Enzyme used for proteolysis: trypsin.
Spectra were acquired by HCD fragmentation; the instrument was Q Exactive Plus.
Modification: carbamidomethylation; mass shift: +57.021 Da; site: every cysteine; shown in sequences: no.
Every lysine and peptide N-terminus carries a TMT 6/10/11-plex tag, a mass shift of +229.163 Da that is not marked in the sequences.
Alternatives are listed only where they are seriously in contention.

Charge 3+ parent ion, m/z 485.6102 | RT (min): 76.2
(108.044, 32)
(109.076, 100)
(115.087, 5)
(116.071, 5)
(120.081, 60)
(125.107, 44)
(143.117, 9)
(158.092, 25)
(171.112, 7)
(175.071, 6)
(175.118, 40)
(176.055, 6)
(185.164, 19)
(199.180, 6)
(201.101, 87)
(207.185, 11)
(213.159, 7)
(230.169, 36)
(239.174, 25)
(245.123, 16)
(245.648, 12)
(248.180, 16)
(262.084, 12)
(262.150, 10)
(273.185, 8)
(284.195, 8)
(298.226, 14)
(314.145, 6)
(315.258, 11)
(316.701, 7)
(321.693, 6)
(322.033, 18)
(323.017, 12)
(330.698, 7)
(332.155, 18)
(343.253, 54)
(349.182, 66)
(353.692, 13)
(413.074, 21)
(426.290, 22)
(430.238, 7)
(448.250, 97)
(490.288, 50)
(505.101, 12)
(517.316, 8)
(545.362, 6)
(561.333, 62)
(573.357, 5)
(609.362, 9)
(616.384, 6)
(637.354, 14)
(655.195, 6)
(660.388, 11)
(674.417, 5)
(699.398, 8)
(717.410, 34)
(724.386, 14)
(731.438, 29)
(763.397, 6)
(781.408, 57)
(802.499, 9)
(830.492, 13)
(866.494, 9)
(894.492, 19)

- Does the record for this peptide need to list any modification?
  Yes, the peptide bears oxidation on M2.

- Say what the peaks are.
  F immonium (120.081); internal-GL-CO (143.117); y1-NH3 (158.092); internal-GL (171.112); internal-SS (175.071); y1 (175.118); internal-LV-CO (185.164); internal-LV (213.159); whole tag (230.169); y2-NH3 (245.123); y2 (262.150); internal-GLL (284.195); a1 (315.258); y3-NH3 (332.155); b1 (343.253); y3 (349.182); b2-CH4SO (426.290); y4-H2O (430.238); y4 (448.250); b2 (490.288); y5 (561.333); b3-CH4SO (573.357); a3 (609.362); b3 (637.354); b4-CH4SO (660.388); y6 (674.417); b5-CH4SO (717.410); b4 (724.386); y7 (731.438); b5-H2O (763.397); b5 (781.408); b6-CH4SO (830.492); a6 (866.494); b6 (894.492)

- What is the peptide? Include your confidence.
  1. LM(ox)FSGLLVSSR (0.99)